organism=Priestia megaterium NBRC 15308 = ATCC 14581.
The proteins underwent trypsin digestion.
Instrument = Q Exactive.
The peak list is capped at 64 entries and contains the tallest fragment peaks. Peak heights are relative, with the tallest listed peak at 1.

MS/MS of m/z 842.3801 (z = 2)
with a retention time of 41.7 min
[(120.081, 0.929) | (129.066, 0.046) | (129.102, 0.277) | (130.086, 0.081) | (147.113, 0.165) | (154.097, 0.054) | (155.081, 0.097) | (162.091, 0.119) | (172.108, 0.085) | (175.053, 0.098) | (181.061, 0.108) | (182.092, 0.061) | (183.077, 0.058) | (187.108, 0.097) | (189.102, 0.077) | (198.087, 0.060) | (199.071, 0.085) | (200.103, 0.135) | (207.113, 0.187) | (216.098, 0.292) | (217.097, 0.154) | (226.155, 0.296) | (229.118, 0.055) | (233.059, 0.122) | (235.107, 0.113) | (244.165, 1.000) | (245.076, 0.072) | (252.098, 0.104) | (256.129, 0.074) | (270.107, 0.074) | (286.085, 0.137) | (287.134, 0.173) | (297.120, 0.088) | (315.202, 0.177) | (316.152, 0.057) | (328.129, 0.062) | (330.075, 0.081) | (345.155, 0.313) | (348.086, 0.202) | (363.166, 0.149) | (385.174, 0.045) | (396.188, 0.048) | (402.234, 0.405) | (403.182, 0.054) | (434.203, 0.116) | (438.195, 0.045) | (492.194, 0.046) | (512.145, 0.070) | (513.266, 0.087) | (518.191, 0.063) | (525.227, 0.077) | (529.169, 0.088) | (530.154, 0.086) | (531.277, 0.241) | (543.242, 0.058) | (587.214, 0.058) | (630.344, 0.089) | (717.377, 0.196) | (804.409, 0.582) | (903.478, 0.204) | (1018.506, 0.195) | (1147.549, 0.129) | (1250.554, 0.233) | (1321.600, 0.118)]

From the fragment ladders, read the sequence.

Neutral precursor mass: 1682.746 Da, from m/z 842.3801 at charge 2+.

Series: y; read from: C-terminus; start: water plus a proton (19.018):
y1 147.113: +128.095 = K
y2 244.165: +97.052 = P
y3 315.202: +71.037 = A
y4 402.234: +87.032 = S
y5 531.277: +129.043 = E
y6 630.344: +99.067 = V
y7 717.377: +87.033 = S
y8 804.409: +87.032 = S
y9 903.478: +99.069 = V
y10 1018.506: +115.028 = D
y11 1147.549: +129.043 = E
y12 1250.554: +103.005 = C
y13 1321.600: +71.046 = A
The whole peptide (MH+) lies 362.15 above the last y ion, matching an open gap

b series, reading in from the N-terminus, initial value a proton (1.007):
b2 235.107: +234.100 = a gap consistent with A + Y, or F + S, or H + P
b3 363.166: +128.059 = Q
b4 434.203: +71.037 = A

Together the steps give [234.100]QACEDVSSVESAPK, with each open stretch written as its mass.

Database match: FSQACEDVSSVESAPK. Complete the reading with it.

FS weighs 234.100, for the gap of 234.100.
The peptide's calculated mass is 1682.746 Da.

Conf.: very high
Matched peaks: {"y1": 147.113, "y2": 244.165, "y3": 315.202, "y4": 402.234, "y5": 531.277, "y6": 630.344, "y7": 717.377, "y8": 804.409, "y9": 903.478, "y10": 1018.506, "y11": 1147.549, "y12": 1250.554, "y13": 1321.600, "b2": 235.107, "b3": 363.166, "b4": 434.203, "y1-18": 129.102, "y1-17": 130.086, "y2-18": 226.155, "y5-18": 513.266, "b2-18": 217.097, "b3-18": 345.155, "a2": 207.113, "internal QA-28": 172.108, "internal AC": 175.053, "internal VS": 187.108, "internal SQ-18": 198.087, "internal QA": 200.103, "internal SQ": 216.098, "internal VE": 229.118, "internal CE": 233.059, "internal ED": 245.076, "internal SAP": 256.129, "internal SQA": 287.134, "internal SVE": 316.152, "internal CED-18": 330.075, "internal CED": 348.086, "internal ESAP": 385.174, "internal SSVE": 403.182, "imm F": 120.081}